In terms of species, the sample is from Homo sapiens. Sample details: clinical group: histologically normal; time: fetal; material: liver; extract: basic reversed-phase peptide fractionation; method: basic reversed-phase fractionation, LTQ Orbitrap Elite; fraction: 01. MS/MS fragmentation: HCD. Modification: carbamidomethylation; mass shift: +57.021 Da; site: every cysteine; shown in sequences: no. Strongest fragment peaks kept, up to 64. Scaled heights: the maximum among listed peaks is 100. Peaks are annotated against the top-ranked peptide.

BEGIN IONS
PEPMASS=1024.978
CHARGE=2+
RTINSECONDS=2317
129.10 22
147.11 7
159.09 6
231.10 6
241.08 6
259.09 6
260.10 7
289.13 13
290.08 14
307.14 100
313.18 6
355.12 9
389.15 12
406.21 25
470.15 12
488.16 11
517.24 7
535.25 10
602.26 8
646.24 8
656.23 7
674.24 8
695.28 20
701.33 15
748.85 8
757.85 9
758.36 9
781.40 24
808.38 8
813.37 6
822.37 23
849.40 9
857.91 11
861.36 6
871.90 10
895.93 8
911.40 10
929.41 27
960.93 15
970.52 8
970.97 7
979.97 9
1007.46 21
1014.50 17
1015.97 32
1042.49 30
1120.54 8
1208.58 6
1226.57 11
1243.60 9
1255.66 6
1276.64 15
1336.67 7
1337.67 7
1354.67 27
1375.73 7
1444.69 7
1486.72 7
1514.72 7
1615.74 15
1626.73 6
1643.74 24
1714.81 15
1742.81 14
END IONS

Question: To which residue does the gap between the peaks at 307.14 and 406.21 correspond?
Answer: Subtraction gives 99.07, which matches the residue mass of valine (V) (99.07).

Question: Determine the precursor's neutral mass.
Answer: 2047.941 Da [(m/z − 1.00728) × 2].

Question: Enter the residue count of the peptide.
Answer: 16 residues.

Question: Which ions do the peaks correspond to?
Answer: {"y1 +K": 147.11, "y2 +C": 307.14, "y3 +V": 406.21, "y4 +E": 535.25, "y5 +C": 695.28, "y8 +PSK": 1007.46, "y9 +L": 1120.54, "y10 +R": 1276.64, "y12++ +WV": 781.40, "y14++ +ND": 895.93, "b2 +EE": 259.09, "b4 +ND": 488.16, "b5 +W": 674.24, "b7 +VR": 929.41, "b8 +L": 1042.49, "b10 +PS": 1226.57, "b11 +K": 1354.67, "b12++ +C": 757.85, "b13 +E": 1643.74, "b13++": 822.37, "b14 +V": 1742.81, "b14++": 871.90, "y1-H2O": 129.10, "y2-H2O": 289.13, "y4-H2O": 517.24, "b2-H2O": 241.08, "b3-H2O": 355.12, "b4-H2O": 470.15, "b5-H2O": 656.23, "b7-H2O": 911.40, "b11-H2O": 1336.67, "b12-H2O++": 748.85, "b13-H2O++": 813.37, "a2": 231.10, "a5": 646.24, "a8": 1014.50, "a13": 1615.74, "a14": 1714.81, "p-H2O++": 1015.97, "int VC": 260.10, "int CE": 290.08, "int PSK": 313.18, "int CEV": 389.15, "int PSKCE": 602.26, "int PSKCEV": 701.33, "imm. W": 159.09, "b12++ isotope": 758.36, "b11-H2O isotope": 1337.67}

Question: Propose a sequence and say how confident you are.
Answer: EENDWVRLPSKCEVCK, probability 99%

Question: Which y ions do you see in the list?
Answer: y1, y2, y3, y4, y5, y8, y9, y10, y12 and y14.

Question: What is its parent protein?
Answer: Protein canopy homolog 3 (CNPY3, Q9BT09), residues 38 to 53.

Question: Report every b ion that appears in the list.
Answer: b2, b4, b5, b7, b8, b10, b11, b12, b13 and b14.

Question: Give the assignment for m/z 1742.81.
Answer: mz=1742.81; ion=b14; description=the first 14 residues (EENDWVRLPSKCEV), charge 1+